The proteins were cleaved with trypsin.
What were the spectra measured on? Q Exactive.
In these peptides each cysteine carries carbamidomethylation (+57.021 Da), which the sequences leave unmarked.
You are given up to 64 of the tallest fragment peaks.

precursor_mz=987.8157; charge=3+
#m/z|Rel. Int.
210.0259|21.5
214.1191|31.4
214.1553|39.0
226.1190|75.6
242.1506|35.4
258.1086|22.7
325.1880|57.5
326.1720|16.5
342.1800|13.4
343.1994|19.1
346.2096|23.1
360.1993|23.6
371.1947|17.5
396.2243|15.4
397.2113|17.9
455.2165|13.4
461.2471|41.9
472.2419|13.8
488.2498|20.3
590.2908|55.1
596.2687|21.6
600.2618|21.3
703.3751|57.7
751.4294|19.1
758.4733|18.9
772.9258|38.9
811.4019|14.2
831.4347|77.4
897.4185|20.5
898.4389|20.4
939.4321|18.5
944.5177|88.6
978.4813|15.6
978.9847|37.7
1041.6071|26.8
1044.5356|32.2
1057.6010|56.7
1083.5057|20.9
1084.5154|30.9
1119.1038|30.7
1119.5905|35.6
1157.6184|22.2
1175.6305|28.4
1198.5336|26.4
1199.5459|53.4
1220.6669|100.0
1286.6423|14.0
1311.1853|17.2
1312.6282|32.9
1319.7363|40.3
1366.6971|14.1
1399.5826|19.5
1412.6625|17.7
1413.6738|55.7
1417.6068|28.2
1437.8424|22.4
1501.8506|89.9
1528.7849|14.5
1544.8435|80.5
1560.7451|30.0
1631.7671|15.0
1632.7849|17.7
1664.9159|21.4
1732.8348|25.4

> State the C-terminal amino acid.
R, that is, arginine.

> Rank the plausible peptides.
* QEITYMSYESGQPQVYLLQIETGQR [0.99]

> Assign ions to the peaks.
258.11 = b2, 325.19 = internal-PQV, 343.20 = a3, 360.20 = y3, 371.19 = b3, 455.22 = b4-NH3, 461.25 = y4, 472.24 = b4, 488.25 = internal-PQVY, 590.29 = y5, 703.38 = y6, 772.93 = y13 2+, 831.43 = y7, 944.52 = y8, 1057.60 = y9, 1220.67 = y10, 1319.74 = y11, 1399.58 = b12-H2O, 1417.61 = b12, 1544.84 = y13

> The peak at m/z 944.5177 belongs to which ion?
Identity of m/z 944.5177: y8 - the last 8 residues (LQIETGQR), charge 1+.

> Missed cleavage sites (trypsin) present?
Missed cleavages: none.

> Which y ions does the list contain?
y3, y4, y5, y6, y7, y8, y9, y10, y11 and y13.

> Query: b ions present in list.
b2, b3, b4 and b12.